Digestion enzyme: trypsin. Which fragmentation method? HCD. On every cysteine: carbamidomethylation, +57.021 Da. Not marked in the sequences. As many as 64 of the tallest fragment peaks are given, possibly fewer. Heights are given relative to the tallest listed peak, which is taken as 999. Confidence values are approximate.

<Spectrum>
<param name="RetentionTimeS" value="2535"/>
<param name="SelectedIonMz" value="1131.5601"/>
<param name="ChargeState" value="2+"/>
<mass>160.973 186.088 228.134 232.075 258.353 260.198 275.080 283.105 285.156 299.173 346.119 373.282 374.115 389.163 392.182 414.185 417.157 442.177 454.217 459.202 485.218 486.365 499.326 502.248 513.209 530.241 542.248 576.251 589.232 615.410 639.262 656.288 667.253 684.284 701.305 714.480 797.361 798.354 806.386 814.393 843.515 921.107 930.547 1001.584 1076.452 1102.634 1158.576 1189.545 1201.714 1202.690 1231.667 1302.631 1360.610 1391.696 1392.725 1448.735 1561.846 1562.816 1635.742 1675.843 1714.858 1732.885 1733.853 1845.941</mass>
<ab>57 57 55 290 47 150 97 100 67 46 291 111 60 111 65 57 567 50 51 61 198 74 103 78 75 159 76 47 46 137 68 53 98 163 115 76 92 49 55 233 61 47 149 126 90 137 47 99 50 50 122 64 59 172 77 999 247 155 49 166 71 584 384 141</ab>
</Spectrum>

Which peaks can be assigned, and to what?
ion	m/z
y2	260.198
y3	373.282
y4	486.365
y5	615.410
y6	714.480
y7	843.515
y8	930.547
y9	1001.584
y10	1102.634
y11	1231.667
y12	1391.696
y13	1448.735
y15	1675.843
y16	1732.885
y17	1845.941
b2	232.075
b3	346.119
b4	417.157
b5	530.241
b7	701.305
b8	814.393
y16-H2O	1714.858
b5-NH3	513.209
b7-NH3	684.284
b8-NH3	797.361
a4	389.163
a5	502.248
int(NA)	186.088
int(NI)	228.134
int(CN)	275.080
int(LGN)	285.156
int(NAL)	299.173
int(CNAL)	459.202

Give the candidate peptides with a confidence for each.
ACNALGNIGCETASEVELLIK - 0.99

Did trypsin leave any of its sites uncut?
No site was missed.

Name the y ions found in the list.
y2, y3, y4, y5, y6, y7, y8, y9, y10, y11, y12, y13, y15, y16 and y17.

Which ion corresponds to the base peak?
m/z 1448.735 is due to y13, that is, the last 13 residues (GCETASEVELLIK), charge 1+.